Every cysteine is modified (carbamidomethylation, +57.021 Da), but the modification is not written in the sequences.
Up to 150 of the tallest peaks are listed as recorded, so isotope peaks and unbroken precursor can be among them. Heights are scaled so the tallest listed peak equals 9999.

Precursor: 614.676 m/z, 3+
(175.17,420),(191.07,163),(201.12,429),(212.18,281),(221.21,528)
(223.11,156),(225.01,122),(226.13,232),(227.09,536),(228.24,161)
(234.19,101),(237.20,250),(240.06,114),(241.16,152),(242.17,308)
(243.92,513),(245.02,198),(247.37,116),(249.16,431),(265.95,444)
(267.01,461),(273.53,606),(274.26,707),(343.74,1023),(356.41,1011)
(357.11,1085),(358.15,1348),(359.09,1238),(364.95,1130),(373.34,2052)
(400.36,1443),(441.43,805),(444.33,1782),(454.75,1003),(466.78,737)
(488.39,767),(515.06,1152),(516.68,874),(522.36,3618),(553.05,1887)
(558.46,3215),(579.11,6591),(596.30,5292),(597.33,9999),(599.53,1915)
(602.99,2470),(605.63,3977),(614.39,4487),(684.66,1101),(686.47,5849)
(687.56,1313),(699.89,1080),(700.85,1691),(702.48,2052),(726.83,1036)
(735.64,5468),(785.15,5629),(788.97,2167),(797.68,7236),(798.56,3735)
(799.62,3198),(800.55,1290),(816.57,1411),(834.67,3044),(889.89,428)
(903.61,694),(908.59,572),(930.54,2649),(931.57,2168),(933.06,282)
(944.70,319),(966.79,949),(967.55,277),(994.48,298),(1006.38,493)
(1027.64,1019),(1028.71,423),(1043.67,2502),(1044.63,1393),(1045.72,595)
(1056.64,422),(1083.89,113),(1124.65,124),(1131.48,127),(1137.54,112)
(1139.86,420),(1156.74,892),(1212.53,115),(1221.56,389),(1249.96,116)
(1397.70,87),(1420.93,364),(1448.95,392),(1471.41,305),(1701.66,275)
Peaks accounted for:
797.68,y14^2
579.11,b10^2
686.47,y6
785.15,b14^2
735.64,b13^2
522.36,b9^2
558.46,y5
799.62,y7
834.67,b15^2
930.54,b8
1043.67,b9
373.34,y3
702.48,b6
444.33,y4
400.36,y7^2
1044.63,b9 iso1
687.56,y6 iso1
800.55,y7 iso1
699.89,b12^2
343.74,y6^2
1027.64,y9
356.41,y3-NH3
1156.74,b10
274.26,y2
221.21,a2
249.16,b2
1028.71,y9 iso1
175.17,y1
Rank 1: FTPDQLLDILQNAVVR
Confidence: 99%
Alternative assignments: n/a
PTMs: none
Calculated mass: 1841.0047 Da
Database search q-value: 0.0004
Precursor neutral mass: 1841.006 Da

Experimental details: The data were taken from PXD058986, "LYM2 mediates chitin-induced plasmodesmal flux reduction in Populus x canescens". The sample was obtained from Populus tremula x Populus alba. Sample conditions: strain: INRA 717-1B4; material: leaf; extract: chitin bead affinity pull-down, SDS-PAGE gel slice in-gel tryptic digest. Digested with trypsin. Spectra were acquired on LTQ Orbitrap Velos. Fragments were measured at unit resolution, so match them within 0.5 m/z.